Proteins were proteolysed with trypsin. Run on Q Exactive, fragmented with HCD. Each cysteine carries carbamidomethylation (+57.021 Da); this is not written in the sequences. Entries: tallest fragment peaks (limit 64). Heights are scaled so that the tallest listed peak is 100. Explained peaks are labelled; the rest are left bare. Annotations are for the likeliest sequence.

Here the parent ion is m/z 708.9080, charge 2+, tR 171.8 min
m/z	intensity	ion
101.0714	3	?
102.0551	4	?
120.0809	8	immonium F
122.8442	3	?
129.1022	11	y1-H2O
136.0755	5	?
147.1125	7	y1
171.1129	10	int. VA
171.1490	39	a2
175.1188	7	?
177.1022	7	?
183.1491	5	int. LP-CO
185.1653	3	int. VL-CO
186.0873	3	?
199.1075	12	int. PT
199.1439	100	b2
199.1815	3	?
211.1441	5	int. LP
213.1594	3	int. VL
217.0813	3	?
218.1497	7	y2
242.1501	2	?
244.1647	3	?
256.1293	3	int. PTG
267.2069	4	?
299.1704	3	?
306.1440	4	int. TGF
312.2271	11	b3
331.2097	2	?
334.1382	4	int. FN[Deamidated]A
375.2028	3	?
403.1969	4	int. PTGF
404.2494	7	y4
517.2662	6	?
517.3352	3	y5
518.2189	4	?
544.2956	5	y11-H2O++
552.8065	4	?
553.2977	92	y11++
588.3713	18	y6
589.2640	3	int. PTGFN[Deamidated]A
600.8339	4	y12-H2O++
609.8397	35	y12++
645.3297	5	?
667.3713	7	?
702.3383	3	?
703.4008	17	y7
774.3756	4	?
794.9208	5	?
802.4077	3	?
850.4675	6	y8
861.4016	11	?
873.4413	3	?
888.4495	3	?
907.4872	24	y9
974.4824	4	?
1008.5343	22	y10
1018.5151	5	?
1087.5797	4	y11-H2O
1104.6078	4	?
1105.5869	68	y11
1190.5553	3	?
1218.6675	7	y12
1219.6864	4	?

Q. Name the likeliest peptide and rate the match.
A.
#1 VVLPTGFN[Deamidated]AISVAK (confident)

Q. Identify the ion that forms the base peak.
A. Peak at m/z 199.1439, assigned b2: the first 2 residues (VV), charge 1+.

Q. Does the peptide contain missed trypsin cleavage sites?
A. Missed sites: 0.